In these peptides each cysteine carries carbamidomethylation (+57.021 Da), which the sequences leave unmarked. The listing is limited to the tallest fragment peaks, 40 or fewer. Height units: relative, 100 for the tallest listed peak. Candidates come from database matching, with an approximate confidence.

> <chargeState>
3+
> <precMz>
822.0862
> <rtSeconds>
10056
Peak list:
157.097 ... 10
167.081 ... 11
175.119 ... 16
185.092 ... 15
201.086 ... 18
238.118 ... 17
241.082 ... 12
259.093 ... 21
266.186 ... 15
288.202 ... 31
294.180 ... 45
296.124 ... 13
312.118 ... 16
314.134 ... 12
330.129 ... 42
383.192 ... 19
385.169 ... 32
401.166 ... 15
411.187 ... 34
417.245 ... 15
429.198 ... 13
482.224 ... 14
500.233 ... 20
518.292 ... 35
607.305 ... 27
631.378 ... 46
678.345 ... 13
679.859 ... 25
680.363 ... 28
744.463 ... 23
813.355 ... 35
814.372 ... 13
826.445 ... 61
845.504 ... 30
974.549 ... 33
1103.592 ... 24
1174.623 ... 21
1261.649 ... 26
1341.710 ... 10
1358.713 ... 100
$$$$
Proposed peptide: EEAVAPSEPPVPSAEETLLTEIR
Probability correct: 99%
Calculated monoisotopic mass: 2463.2381 Da | Precursor error: -0.5 ppm | Share of listed intensity explained: 90% | Cleavages seen: 17 of 22 | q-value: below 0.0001 | Protein's organism: Pseudomonas aeruginosa | Order not shown by the fragments: P6-E8, P9-V11
Identified fragments:
157.097,internal-PS-28
167.081,internal-PS-18
175.119,y1
185.092,internal-PS
201.086,internal-EA
241.082,b2-18
259.093,b2
288.202,y2
294.180,internal-PPV
296.124,internal-PSE-18
312.118,b3-18
314.134,internal-PSE
330.129,b3
385.169,internal-APSE
411.187,b4-18
417.245,y3
429.198,b4
482.224,b5-18
500.233,b5
518.292,y4
607.305,internal-PSEPPV
631.378,y5
679.859,y12^2
680.363,y12^2 iso1
744.463,y6
813.355,b8
826.445,y15^2
845.504,y7
974.549,y8
1103.592,y9
1174.623,y10
1261.649,y11
1358.713,y12

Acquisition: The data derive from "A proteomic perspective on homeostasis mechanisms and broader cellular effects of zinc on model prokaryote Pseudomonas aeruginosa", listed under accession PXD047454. The sample under study is from Pseudomonas aeruginosa PAO1. The sample: material: cells; medium: M9 minimal medium; time: 16 h (mid-log phase). Cleaved with trypsin. Instrument = Q Exactive.